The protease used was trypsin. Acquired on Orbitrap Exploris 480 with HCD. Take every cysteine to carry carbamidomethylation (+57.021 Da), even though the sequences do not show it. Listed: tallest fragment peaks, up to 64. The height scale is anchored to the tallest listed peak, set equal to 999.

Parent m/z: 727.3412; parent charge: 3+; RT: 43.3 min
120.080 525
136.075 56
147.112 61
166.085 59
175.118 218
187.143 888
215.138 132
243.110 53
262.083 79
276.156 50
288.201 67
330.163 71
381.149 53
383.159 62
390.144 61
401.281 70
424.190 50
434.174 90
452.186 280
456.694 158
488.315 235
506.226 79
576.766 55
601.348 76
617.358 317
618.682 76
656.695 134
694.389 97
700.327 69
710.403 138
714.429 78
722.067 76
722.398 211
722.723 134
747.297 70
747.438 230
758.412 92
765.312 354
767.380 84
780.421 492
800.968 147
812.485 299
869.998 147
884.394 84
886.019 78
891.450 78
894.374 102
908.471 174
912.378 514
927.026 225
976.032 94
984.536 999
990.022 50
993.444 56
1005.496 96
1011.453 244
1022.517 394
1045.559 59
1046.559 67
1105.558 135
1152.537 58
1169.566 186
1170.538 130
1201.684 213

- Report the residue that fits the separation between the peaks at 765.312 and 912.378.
  Delta = 147.066; match: phenylalanine (F) (residue mass 147.068).

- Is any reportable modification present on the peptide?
  Yes, this peptide has oxidation on M11.

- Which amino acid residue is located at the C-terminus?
  Arginine (R)

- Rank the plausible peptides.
    EGHGAPSEFVM(+15.99)NQYESLIR | very strong, 99%

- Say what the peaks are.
  Imm-F 120.080 | Imm-Y 136.075 | y1 175.118 | int M(+15.99)N 262.083 | y2 288.201 | int ESL 330.163 | b4 381.149 | b8^2 383.159 | int M(+15.99)NQ 390.144 | y3 401.281 | a5 424.190 | b5-H2O 434.174 | b5 452.186 | b9^2 456.694 | y4 488.315 | b10^2 506.226 | y9-NH3^2 576.766 | y5 617.358 | b8-H2O 747.297 | b8 765.312 | y6 780.421 | y7-NH3 891.450 | b9-H2O 894.374 | y7 908.471 | b9 912.378 | b10-H2O 993.444 | y8-NH3 1005.496 | b10 1011.453 | y8 1022.517 | y9-CH4SO 1105.558 | y9-NH3 1152.537

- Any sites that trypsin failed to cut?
  No site was missed.

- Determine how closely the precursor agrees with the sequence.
  We calculate m/z 727.3407, so the error is +0.6 ppm.